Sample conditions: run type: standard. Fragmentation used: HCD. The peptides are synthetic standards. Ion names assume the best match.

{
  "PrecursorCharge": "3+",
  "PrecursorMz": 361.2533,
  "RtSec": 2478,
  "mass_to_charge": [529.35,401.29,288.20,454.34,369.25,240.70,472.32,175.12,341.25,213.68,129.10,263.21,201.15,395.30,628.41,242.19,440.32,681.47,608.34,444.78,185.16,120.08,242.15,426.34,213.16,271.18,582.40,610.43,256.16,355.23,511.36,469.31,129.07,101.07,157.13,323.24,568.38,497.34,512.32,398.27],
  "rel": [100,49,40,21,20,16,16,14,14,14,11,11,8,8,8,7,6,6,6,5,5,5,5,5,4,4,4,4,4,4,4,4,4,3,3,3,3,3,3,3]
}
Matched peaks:
| m/z | ion |
|---|---|
| 101.07 | int GA-CO |
| 129.07 | int GA |
| 175.12 | y1 |
| 185.16 | int VI-CO |
| 201.15 | y3++ |
| 213.16 | int VI |
| 242.15 | int GAL |
| 242.19 | b2 |
| 271.18 | y2-NH3 |
| 288.20 | y2 |
| 323.24 | b3-H2O |
| 341.25 | b3 |
| 355.23 | int GALL |
| 369.25 | int VIVG |
| 401.29 | y3 |
| 426.34 | a4 |
| 440.32 | int KVIV |
| 454.34 | b4 |
| 472.32 | y4 |
| 512.32 | y5-NH3 |
| 529.35 | y5 |
| 610.43 | b6 |
| 628.41 | y6 |
| 681.47 | b7 |
Putative peptide: LKVIVGALLR
Est. probability: 0.99
Explained intensity: 77%
Measured neutral mass: 1080.738 Da